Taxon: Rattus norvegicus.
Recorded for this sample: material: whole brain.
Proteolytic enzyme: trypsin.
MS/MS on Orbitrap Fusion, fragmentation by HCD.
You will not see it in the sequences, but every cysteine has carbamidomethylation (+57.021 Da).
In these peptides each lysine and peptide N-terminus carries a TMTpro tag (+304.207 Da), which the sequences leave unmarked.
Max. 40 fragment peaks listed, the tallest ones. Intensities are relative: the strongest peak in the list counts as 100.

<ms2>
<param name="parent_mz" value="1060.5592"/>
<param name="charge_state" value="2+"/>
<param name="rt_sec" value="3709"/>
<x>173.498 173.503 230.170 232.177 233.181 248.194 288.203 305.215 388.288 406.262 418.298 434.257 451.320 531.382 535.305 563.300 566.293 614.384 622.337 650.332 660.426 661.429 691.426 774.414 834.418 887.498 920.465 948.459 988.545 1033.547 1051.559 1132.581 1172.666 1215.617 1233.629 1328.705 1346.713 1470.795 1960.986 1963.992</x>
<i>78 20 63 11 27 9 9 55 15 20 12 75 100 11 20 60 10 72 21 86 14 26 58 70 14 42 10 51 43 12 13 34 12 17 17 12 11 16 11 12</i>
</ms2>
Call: EESPSNLATLCYK (very high, 99%)
Modifications: only the fixed ones | Molecular formula: C80[13C]14H152N18[15N]4O30S | Mass error: -3.7 ppm | Intensity explained: 69% | Measured neutral mass: 2119.104 Da
Peak identities: tag ion 305.215, a1 406.262, b1 434.257, y1 451.320, a2 535.305, b2 563.300, y2 614.384, a3 622.337, b3 650.332, y3 774.414, b5 834.418, y4 887.498, a6 920.465, b6 948.459, y5 988.545, precursor-H2O^2 1051.559, b8 1132.581, y7 1172.666, b9-H2O 1215.617, b9 1233.629, b10-H2O 1328.705, b10 1346.713, y10 1470.795